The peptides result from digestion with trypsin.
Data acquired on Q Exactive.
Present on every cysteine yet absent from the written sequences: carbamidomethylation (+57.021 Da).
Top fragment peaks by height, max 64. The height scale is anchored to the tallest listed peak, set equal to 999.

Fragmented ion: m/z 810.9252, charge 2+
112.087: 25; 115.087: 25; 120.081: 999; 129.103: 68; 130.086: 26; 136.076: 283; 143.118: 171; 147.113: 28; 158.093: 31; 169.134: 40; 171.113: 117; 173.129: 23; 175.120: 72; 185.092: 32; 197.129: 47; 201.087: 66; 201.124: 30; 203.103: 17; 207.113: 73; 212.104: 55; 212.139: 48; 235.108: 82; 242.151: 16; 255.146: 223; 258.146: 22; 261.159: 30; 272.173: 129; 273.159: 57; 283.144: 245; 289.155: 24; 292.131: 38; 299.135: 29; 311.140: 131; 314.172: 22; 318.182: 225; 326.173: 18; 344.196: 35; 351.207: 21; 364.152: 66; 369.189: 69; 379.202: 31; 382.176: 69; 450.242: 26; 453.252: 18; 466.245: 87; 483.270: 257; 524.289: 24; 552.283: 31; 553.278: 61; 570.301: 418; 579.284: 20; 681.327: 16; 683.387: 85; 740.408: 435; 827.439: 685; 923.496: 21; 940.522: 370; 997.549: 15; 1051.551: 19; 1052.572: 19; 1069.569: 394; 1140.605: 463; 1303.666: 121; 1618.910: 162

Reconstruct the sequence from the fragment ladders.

The neutral mass is 1619.836 Da for the 2+ precursor at m/z 810.9252.

y ladder from the C-terminus, baseline water + proton = 19.018:
y1 175.120: +156.102 = R
y2 272.173: +97.053 = P
y4 483.270: +211.097 = a gap that could be N + P
y5 570.301: +87.031 = S
y6 683.387: +113.086 = L/I
y7 740.408: +57.021 = G
y8 827.439: +87.031 = S
y9 940.522: +113.083 = L/I
y10 1069.569: +129.047 = E
y11 1140.605: +71.036 = A
y12 1303.666: +163.061 = Y
Beyond the last y ion, up to the whole peptide (MH+): 317.18 = a gap that this step does not resolve

b ions, from the N-terminus, starting at a proton (1.007):
b2 171.113: +170.106 = a gap that could be A + V, or G + L/I
b3 318.182: +147.069 = F
b5 552.283: +234.101 = a gap that could be A + Y, or F + S, or H + P
b6 681.327: +129.044 = E
b 1051.551: +370.224 = a gap that this step does not resolve

From these steps alone: [170.106 Da]FYAELSGLS[211.097 Da]PR. Any L could be I.

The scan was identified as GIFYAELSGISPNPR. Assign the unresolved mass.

170.106 = GI (calculated 170.106)
211.097 = PN (calculated 211.096)
Calculated mass 1619.831 Da; observed 1619.836 Da.

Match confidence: 99%
Peak identities: {"y1": 175.120, "y2": 272.173, "y4": 483.270, "y5": 570.301, "y6": 683.387, "y7": 740.408, "y8": 827.439, "y9": 940.522, "y10": 1069.569, "y11": 1140.605, "y12": 1303.666, "b2": 171.113, "b3": 318.182, "b5": 552.283, "b6": 681.327, "b10": 1051.551, "y1-NH3": 158.093, "y2-NH3": 255.146, "y3-NH3": 369.189, "y4-NH3": 466.245, "y5-NH3": 553.278, "y9-NH3": 923.496, "a2": 143.118, "a5": 524.289, "int(LS-CO)": 173.129, "int(SP)": 185.092, "int(AE)": 201.087, "int(LS)": 201.124, "int(YA-CO)": 207.113, "int(PN)": 212.104, "int(YA)": 235.108, "int(LSG)": 258.146, "int(IF)": 261.159, "int(FY-CO)": 283.144, "int(SPN)": 299.135, "int(FY)": 311.140, "int(AEL)": 314.172, "int(YAE)": 364.152, "int(FYA)": 382.176, "Imm-R-NH3": 112.087, "Imm-F": 120.081, "Imm-Y": 136.076}